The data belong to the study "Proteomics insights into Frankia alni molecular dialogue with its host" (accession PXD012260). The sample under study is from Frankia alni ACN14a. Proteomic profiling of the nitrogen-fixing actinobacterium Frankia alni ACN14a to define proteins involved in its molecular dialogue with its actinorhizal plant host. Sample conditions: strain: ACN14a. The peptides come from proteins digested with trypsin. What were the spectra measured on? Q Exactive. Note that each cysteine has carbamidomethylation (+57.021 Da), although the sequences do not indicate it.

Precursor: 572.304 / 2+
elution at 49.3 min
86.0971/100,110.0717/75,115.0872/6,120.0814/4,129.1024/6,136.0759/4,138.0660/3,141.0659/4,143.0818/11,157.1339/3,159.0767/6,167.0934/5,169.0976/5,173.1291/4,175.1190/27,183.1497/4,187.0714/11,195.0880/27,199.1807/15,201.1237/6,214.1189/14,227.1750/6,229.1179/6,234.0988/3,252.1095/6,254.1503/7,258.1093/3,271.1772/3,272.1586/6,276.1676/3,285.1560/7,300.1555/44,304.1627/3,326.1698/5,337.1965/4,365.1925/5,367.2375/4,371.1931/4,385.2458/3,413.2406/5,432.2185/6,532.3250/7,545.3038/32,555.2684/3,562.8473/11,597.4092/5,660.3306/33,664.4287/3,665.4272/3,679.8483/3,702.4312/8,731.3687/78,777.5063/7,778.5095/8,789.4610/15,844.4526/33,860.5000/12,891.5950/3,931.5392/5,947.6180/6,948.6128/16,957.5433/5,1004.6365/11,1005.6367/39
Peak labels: 175.1190 (y1 +R), 304.1627 (y2 +E), 432.2185 (y3 +Q), 545.3038 (y4 +L), 660.3306 (y5 +D), 731.3687 (y6 +A), 844.4526 (y7 +L), 957.5433 (y8 +L), 187.0714 (b2 +AD), 300.1555 (b3 +L), 413.2406 (b4 +L), 159.0767 (a2), 272.1586 (a3), 385.2458 (a4), 199.1807 (internal LL-CO), 201.1237 (internal DL-CO), 227.1750 (internal LL), 229.1179 (internal DL), 258.1093 (internal QE), 371.1931 (internal LQE), 86.0971 (imm. L/I)
Proposed sequence: ADLLADLQER (near certain, 99%)
PTMs: none; Monoisotopic mass: 1142.5932 Da; Share of listed intensity explained: 53%; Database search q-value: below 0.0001; From protein: Pentapeptide repeat-containing protein (FRAAL2569, Q0RMN1); Position in protein: 27-36; Species: Frankia alni; Observed mass: 1142.593 Da; Stretches of unproven order: A1-D2
Another precursor seems to contribute: AAAAASGLPLFR (2+, m/z 572.83): 143.0818 (b2), 214.1189 (b3), 285.1560 (b4), 532.3250 (y4), 702.4312 (y6), 789.4610 (y7), 860.5000 (y8), 931.5392 (y9)